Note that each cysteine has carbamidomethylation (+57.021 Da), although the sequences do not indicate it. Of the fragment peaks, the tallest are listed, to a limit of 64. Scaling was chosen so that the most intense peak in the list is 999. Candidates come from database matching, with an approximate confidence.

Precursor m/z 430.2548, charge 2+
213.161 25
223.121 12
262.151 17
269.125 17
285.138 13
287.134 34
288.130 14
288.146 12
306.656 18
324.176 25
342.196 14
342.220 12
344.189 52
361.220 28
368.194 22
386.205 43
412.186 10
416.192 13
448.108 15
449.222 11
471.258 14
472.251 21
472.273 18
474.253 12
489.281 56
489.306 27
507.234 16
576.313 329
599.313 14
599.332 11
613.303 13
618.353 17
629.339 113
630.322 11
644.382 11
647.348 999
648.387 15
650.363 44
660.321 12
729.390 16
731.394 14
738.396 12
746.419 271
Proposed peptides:
- IVASQVSR 99%
PTMs: none | Elemental formula: C36H66N12O12 | Mass error: +3.2 ppm | Explained intensity: 81% | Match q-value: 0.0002 | Source protein: Corrinoid adenosyltransferase (BruAb1_1951, Q57AS9) | Position in protein: 95-102 | Organism: Brucella abortus | Precursor neutral mass: 858.495 Da | Residues the ladder does not order: S7-R8
Peak labels: {"y6+": 647.348, "y5+": 576.313, "y7+": 746.419, "y6-H2O+": 629.339, "y4+": 489.281, "internal VASQ": 386.205, "internal ASQ": 287.134, "y3+": 361.220, "y6++": 324.176, "b2+": 213.161, "y4-NH3+": 472.251, "y2+": 262.151, "internal ASQ-H2O": 269.125, "y7-NH3+": 729.390, "y6-NH3+": 630.322}

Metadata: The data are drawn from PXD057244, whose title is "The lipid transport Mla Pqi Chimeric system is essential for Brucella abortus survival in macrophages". The specimen is from Brucella abortus. Proteins were cut into peptides with trypsin. The spectra were recorded on timsTOF Pro.